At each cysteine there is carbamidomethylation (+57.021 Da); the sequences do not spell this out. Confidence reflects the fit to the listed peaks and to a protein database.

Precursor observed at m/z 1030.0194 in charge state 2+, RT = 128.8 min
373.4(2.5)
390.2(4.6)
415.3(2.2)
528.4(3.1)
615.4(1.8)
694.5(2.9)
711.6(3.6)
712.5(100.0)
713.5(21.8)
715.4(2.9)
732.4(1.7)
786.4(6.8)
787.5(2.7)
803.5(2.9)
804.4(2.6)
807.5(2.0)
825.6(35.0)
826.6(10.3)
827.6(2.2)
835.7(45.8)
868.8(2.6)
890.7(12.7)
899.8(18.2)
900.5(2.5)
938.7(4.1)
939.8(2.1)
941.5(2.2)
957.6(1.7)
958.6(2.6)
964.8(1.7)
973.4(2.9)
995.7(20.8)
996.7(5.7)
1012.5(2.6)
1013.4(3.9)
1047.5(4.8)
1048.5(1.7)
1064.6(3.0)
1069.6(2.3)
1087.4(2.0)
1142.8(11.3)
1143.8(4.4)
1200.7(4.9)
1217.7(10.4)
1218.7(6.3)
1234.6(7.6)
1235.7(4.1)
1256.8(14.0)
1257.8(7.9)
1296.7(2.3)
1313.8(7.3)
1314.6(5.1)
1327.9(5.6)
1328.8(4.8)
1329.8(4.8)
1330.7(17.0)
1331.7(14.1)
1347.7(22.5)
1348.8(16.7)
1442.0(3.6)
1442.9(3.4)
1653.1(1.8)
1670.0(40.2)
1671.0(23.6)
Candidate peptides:
1. NFQPMNANFGLLPSLETR[Label:13C(6)15N(4)] (high)
Formula: C85[13C]6H141N21[15N]4O27S; Theoretical neutral mass: 2058.0232 Da; Bond coverage: 13 of 17; Protein: Methylenetetrahydrofolate--tRNA-(uracil-5-)-methyltransferase TrmFO (trmFO, A6QGF1); Organism: Staphylococcus aureus; Observed mass: 2058.024 Da
Fragment ions: 373.4 b3-NH3; 390.2 b3; 415.3 y3; 528.4 y4; 615.4 y5; 694.5 y6-H2O; 712.5 y6; 713.5 y6 M+1; 715.4 b6-NH3; 732.4 b6; 786.4 b7-NH3; 787.5 b7-NH3 M+1; 803.5 b7; 807.5 y7-H2O; 825.6 y7; 826.6 y7 M+1; 835.7 y15²⁺; 890.7 y16-H2O²⁺; 899.8 y16²⁺; 938.7 y8; 939.8 y8 M+1; 995.7 y9; 996.7 y9 M+1; 1047.5 b9-NH3; 1048.5 b9-NH3 M+1; 1064.6 b9; 1142.8 y10; 1143.8 y10 M+1; 1217.7 b11-NH3; 1218.7 b11-NH3 M+1; 1234.6 b11; 1235.7 b11 M+1; 1256.8 y11; 1257.8 y11 M+1; 1327.9 y12; 1328.8 y12 M+1; 1330.7 b12-NH3; 1331.7 b12-NH3 M+1; 1347.7 b12; 1348.8 b12 M+1; 1442.0 y13; 1442.9 y13 M+1; 1670.0 y15; 1671.0 y15 M+1

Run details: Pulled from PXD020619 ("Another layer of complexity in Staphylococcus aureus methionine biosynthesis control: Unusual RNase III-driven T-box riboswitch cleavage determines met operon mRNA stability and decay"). Taxon: Staphylococcus aureus subsp. aureus str. Newman. Proteolysis: trypsin. Dissociation method: CID. The fragment scans are low resolution (about ±0.5 m/z).